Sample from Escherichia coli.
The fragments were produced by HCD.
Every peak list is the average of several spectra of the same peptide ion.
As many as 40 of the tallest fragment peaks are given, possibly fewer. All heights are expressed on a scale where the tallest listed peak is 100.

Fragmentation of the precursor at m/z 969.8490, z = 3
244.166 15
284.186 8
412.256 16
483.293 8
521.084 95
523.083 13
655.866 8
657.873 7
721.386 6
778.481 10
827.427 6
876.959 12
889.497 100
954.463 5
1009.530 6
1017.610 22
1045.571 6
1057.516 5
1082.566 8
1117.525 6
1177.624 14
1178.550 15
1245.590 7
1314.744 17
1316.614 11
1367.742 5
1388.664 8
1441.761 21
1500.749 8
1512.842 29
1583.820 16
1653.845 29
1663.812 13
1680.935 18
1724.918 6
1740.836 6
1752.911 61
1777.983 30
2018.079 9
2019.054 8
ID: PALATFAM(+15.99)PDVPPAPTPAEPAAPVVAPAPK
Match confidence: strong, 90%
Modifications: oxidation on M8; Elemental formula: C135H211N31O38S; Theoretical neutral mass: 2906.5252 Da; Backbone bonds with an ion: 9 of 29; Protein match: Ribonuclease E (rne, P21513); Position in protein: 527-556; Species: Escherichia coli; Stretches of unproven order: P1-V11, P13-A14, P15-T16, P17-E19, P20-A22, P23-V25, P27-A28, P29-K30
Peak labels: y2+ (244.166) | y4+ (412.256) | y5+ (483.293) | y14++ (657.873) | y8+ (778.481) | y19++ (889.497) | y11+ (1017.610) | y14+ (1314.744) | y16+ (1512.842) | y18+ (1680.935) | y19+ (1777.983)